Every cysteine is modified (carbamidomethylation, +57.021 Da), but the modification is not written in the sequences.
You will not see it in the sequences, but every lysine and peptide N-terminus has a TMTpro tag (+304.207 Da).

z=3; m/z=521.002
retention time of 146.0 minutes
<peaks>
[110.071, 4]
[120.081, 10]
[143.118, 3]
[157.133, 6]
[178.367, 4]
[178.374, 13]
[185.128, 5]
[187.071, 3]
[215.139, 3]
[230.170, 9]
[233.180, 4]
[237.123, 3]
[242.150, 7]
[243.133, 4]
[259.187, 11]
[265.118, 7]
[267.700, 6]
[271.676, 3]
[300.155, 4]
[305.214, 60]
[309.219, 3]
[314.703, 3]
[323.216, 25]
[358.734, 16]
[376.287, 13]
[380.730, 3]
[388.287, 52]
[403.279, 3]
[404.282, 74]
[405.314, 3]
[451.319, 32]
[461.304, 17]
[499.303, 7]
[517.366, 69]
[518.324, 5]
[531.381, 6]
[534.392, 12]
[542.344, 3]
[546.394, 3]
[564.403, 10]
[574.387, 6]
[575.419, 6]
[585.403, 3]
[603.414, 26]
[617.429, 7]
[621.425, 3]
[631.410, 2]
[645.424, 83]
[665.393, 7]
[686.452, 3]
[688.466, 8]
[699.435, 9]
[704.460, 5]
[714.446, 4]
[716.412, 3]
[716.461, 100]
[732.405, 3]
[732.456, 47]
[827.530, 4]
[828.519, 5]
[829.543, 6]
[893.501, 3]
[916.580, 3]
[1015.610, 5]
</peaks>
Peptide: VLQALE(-18.01)GLK (0.55)
Neutral mass: 1559.984 Da
Matched peaks: 451.32 is y1; 564.40 is y2; 621.43 is y3; 732.46 is y4; 916.58 is y6; 404.28 is b1; 517.37 is b2; 645.42 is b3; 716.46 is b4; 829.54 is b5; 546.39 is y2-H2O; 603.41 is y3-H2O; 714.45 is y4-H2O; 827.53 is y5-H2O; 828.52 is y5-NH3; 699.44 is b4-NH3; 376.29 is a1; 617.43 is a3; 688.47 is a4; 157.13 is internal AL-CO; 185.13 is internal AL; 242.15 is internal LQ; 305.21 is intact tag

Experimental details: The material is from Mus musculus. The sample: material: pancreas tissue; extract: phosphopeptide enrichment (Fe-NTA). Proteins were proteolysed with trypsin. Mass spectrometer: Orbitrap Fusion Lumos. Fragmentation method: HCD.